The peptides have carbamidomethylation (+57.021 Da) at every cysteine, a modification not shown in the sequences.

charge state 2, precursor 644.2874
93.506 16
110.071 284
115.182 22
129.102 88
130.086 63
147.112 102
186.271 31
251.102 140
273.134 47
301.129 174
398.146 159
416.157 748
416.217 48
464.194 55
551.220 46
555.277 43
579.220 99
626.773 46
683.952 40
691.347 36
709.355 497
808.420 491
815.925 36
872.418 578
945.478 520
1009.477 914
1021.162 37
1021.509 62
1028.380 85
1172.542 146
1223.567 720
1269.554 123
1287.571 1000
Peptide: DYHYGTSM[Oxidation]GLK
Confidence: 99%
Formula: C56H82N14O19S
Precursor error: +0.1 ppm
Intensity explained: 83%
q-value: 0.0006
Protein's organism: Treponema denticola
Observed mass: 1286.560 Da
Order taken from the database: G5-G9
Interpreted peaks:
93.506 16 n/a
110.071 284 Imm-H
115.182 22 n/a
129.102 88 y1-H2O
130.086 63 y1-NH3
147.112 102 y1
186.271 31 n/a
251.102 140 a2
273.134 47 internal-YH-CO
301.129 174 internal-YH
398.146 159 b3-H2O
416.157 748 b3
416.217 48 n/a
464.194 55 internal-YHY
551.220 46 n/a
555.277 43 n/a
579.220 99 b4
626.773 46 n/a
683.952 40 n/a
691.347 36 y7-H2O
709.355 497 y7
808.420 491 y8-CH4SO
815.925 36 n/a
872.418 578 y8
945.478 520 y9-CH4SO
1009.477 914 y9
1021.162 37 n/a
1021.509 62 n/a
1028.380 85 b9
1172.542 146 y10
1223.567 720 n/a
1269.554 123 n/a
1287.571 1000 p

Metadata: The peptides result from digestion with trypsin. Acquisition instrument: LTQ Orbitrap. The peak lists were processed by MaxQuant, which moves fragments of known charge to their 1+ m/z.